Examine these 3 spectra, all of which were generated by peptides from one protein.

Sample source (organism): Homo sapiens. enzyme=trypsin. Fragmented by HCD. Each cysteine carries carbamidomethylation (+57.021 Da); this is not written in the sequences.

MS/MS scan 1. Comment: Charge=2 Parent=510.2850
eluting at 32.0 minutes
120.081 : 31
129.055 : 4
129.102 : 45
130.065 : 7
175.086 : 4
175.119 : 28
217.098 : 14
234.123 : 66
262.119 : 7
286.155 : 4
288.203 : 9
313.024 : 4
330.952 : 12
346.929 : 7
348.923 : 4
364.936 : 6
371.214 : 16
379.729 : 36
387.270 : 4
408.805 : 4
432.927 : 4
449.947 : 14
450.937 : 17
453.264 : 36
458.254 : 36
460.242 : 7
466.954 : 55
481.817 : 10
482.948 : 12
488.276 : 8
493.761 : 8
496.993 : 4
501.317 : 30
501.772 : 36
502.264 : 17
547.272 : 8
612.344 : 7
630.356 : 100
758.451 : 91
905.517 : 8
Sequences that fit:
  NFKENVIR - 99%
Interpreted peaks:
120.081 : 31 (imm F)
129.055 : 4 (?)
129.102 : 45 (?)
130.065 : 7 (?)
175.086 : 4 (?)
175.119 : 28 (y1+)
217.098 : 14 (?)
234.123 : 66 (a2+)
262.119 : 7 (b2+)
286.155 : 4 (?)
288.203 : 9 (y2+)
313.024 : 4 (?)
330.952 : 12 (?)
346.929 : 7 (?)
348.923 : 4 (?)
364.936 : 6 (?)
371.214 : 16 (y6-NH3++)
379.729 : 36 (y6++)
387.270 : 4 (y3+)
408.805 : 4 (?)
432.927 : 4 (?)
449.947 : 14 (?)
450.937 : 17 (?)
453.264 : 36 (y7++)
458.254 : 36 (?)
460.242 : 7 (?)
466.954 : 55 (?)
481.817 : 10 (?)
482.948 : 12 (?)
488.276 : 8 (?)
493.761 : 8 (?)
496.993 : 4 (?)
501.317 : 30 (y4+)
501.772 : 36 (precursor-NH3++)
502.264 : 17 (?)
547.272 : 8 (?)
612.344 : 7 (y5-H2O+)
630.356 : 100 (y5+)
758.451 : 91 (y6+)
905.517 : 8 (y7+)

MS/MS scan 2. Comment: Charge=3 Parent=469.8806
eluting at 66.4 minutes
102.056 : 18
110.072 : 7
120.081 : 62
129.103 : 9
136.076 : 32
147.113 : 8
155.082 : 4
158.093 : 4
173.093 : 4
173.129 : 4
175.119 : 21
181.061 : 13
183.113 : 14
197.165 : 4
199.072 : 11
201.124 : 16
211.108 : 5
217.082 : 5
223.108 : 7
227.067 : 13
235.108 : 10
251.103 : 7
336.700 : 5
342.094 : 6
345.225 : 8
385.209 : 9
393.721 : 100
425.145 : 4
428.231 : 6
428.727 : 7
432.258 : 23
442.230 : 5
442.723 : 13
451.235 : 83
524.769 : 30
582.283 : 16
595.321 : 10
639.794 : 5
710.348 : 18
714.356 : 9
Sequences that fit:
  EDDFN(+0.98)NRLNNR - 90%
  EDDFNN(+0.98)RLNNR - 5%
The peaks do not settle the modification site.
Interpreted peaks, taking the likeliest candidate:
102.056 : 18 (a1+)
110.072 : 7 (?)
120.081 : 62 (imm F)
129.103 : 9 (?)
136.076 : 32 (?)
147.113 : 8 (?)
155.082 : 4 (?)
158.093 : 4 (y1-NH3+)
173.093 : 4 (?)
173.129 : 4 (?)
175.119 : 21 (y1+)
181.061 : 13 (?)
183.113 : 14 (?)
197.165 : 4 (?)
199.072 : 11 (?)
201.124 : 16 (?)
211.108 : 5 (?)
217.082 : 5 (a2+)
223.108 : 7 (?)
227.067 : 13 (b2-H2O+)
235.108 : 10 (?)
251.103 : 7 (?)
336.700 : 5 (y5++)
342.094 : 6 (b3-H2O+)
345.225 : 8 (?)
385.209 : 9 (y6-NH3++)
393.721 : 100 (y6++)
425.145 : 4 (?)
428.231 : 6 (?)
428.727 : 7 (?)
432.258 : 23 (?)
442.230 : 5 (?)
442.723 : 13 (y7-NH3++)
451.235 : 83 (y7++)
524.769 : 30 (y8++)
582.283 : 16 (y9++)
595.321 : 10 (?)
639.794 : 5 (y10++)
710.348 : 18 (?)
714.356 : 9 (?)

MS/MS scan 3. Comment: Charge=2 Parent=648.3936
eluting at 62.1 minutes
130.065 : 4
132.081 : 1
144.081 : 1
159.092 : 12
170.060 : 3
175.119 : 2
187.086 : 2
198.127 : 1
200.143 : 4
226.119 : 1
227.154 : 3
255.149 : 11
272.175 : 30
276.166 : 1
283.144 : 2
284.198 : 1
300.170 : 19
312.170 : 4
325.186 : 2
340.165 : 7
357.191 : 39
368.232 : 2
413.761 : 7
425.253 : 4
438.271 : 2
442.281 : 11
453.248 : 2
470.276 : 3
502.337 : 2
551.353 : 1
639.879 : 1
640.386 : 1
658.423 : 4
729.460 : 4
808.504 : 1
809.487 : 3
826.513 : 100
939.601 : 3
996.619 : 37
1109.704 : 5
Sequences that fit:
  WLGLPAGVLITR - 99%
Interpreted peaks:
130.065 : 4 (?)
132.081 : 1 (?)
144.081 : 1 (?)
159.092 : 12 (imm W)
170.060 : 3 (?)
175.119 : 2 (y1+)
187.086 : 2 (?)
198.127 : 1 (?)
200.143 : 4 (?)
226.119 : 1 (internal PAG)
227.154 : 3 (?)
255.149 : 11 (?)
272.175 : 30 (a2+)
276.166 : 1 (y2+)
283.144 : 2 (?)
284.198 : 1 (internal LGL)
300.170 : 19 (b2+)
312.170 : 4 (?)
325.186 : 2 (internal PAGV)
340.165 : 7 (?)
357.191 : 39 (b3+)
368.232 : 2 (?)
413.761 : 7 (y8++)
425.253 : 4 (?)
438.271 : 2 (internal PAGVL)
442.281 : 11 (a4+)
453.248 : 2 (?)
470.276 : 3 (b4+)
502.337 : 2 (y4+)
551.353 : 1 (internal PAGVLI)
639.879 : 1 (precursor-NH3++)
640.386 : 1 (precursor-NH3++ iso1)
658.423 : 4 (y6+)
729.460 : 4 (y7+)
808.504 : 1 (y8-H2O+)
809.487 : 3 (y8-NH3+)
826.513 : 100 (y8+)
939.601 : 3 (y9+)
996.619 : 37 (y10+)
1109.704 : 5 (y11+)

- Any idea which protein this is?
  Mitochondrial disaggregase (CLPB, Q9H078).

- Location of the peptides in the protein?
  WLGLPAGVLITR (239-250), EDDFNNRLNNR (251-261), NFKENVIR (539-546).

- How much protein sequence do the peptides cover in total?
  Of the 707 residues in the protein, the peptides cover 31, or 4%.